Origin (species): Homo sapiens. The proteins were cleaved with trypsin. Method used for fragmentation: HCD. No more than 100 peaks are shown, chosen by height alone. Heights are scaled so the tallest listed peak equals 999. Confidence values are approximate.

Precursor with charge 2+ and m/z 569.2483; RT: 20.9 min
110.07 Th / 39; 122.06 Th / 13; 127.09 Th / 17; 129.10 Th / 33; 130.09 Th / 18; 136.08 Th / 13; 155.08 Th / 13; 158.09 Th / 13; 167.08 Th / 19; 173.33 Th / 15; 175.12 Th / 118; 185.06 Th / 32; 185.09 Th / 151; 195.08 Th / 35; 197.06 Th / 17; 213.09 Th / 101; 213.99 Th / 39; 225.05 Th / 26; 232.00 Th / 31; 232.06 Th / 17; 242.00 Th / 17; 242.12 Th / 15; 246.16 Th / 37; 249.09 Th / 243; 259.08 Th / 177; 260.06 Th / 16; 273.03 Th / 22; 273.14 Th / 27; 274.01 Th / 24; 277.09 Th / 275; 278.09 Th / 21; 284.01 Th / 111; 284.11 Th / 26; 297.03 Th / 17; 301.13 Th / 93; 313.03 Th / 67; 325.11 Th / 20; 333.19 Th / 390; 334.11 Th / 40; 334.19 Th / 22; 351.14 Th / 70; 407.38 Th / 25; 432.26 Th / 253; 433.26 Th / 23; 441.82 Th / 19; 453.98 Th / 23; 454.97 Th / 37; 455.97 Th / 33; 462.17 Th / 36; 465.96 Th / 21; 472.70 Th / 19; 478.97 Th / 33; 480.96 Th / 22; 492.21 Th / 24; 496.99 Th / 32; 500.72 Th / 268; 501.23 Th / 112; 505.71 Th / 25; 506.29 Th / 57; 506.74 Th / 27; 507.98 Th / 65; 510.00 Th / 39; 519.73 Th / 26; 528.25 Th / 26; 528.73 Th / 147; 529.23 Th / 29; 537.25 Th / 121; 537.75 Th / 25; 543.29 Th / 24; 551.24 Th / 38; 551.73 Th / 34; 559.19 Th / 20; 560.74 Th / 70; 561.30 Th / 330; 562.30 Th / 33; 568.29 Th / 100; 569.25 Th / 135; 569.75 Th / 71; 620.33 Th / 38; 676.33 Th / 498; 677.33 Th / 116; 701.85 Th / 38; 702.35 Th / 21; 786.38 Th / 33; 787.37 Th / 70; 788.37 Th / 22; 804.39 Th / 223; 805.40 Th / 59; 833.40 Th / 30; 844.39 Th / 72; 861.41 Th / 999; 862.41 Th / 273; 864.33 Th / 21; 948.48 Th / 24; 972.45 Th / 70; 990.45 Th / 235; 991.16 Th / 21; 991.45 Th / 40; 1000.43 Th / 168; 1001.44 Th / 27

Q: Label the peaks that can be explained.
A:
m/z 861.41: y8
m/z 676.33: y6
m/z 333.19: y3
m/z 561.30: y5
m/z 277.09: b2
m/z 862.41: y8 isotope
m/z 432.26: y4
m/z 249.09: a2
m/z 990.45: y9
m/z 804.39: y7
m/z 259.08: b2-H2O
m/z 569.25: parent 2+
m/z 537.25: parent-CH4SO 2+
m/z 175.12: y1
m/z 677.33: y6 isotope
m/z 213.09: b2-CH4SO
m/z 844.39: y8-NH3
m/z 569.75: parent 2+ isotope
m/z 560.74: parent-NH3 2+
m/z 972.45: y9-H2O
m/z 787.37: y7-NH3
m/z 805.40: y7 isotope
m/z 334.11: b3
m/z 246.16: y2
m/z 462.17: b4
m/z 786.38: y7-H2O
m/z 562.30: y5 isotope
m/z 537.75: parent-CH4SO 2+ isotope
m/z 543.29: y5-H2O
m/z 433.26: y4 isotope
m/z 788.37: y7-NH3 isotope
m/z 334.19: y3 isotope
m/z 278.09: b2 isotope
m/z 559.19: b5-H2O
m/z 158.09: y1-NH3

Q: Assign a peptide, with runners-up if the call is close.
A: M[+15.9949]EGQDEVSAR, 99%

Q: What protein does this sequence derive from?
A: Limb region 1 protein homolog (LMBR1, Q8WVP7), residues 1 to 10.

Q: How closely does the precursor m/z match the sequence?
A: Against the calculated m/z of 569.2457, the error is +4.6 ppm.

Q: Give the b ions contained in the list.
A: b2, b3 and b4.